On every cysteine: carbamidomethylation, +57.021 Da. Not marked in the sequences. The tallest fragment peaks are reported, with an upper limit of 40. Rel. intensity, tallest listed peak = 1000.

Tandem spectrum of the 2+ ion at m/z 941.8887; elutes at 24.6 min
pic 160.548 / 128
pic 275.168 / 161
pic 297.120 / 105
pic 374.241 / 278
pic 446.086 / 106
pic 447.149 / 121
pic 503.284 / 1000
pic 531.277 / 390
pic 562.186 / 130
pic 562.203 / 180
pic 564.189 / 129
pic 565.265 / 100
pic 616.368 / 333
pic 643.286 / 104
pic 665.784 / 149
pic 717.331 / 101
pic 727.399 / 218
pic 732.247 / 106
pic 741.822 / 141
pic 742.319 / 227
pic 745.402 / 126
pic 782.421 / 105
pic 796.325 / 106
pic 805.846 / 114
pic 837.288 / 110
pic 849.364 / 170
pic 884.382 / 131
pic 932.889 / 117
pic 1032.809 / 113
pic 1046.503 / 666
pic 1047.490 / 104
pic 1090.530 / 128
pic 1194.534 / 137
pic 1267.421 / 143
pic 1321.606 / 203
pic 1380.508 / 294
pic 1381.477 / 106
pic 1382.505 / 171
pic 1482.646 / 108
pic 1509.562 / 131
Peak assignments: 275.17 y2 +QK, 374.24 y3 +V, 503.28 y4 +E, 616.37 y5 +I, 1046.50 y9, 1321.61 y11 +QM[Oxidation], 884.38 y15^2+, 837.29 b7, 1267.42 b11, 1380.51 b12 +I, 1509.56 b13 +E, 727.40 y6-18, 932.89 prec-18^2+, 564.19 internal QCQM[Oxidation]
Suggested sequence: DASQCQM[Oxidation]DGEEIEVQK
Match probability: 99%
PTMs: oxidation on M7; Molecular formula: C73H119N21O33S2; Precursor error: -4.9 ppm; Cleavages seen: 7 of 15; Source protein: Glucagon receptor (GCGR, P47871); Position in protein: 117-132; Neutral mass: 1881.763 Da

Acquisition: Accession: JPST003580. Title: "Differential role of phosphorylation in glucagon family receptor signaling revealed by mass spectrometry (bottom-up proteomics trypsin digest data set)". Biological source: Homo sapiens. Protease used: trypsin.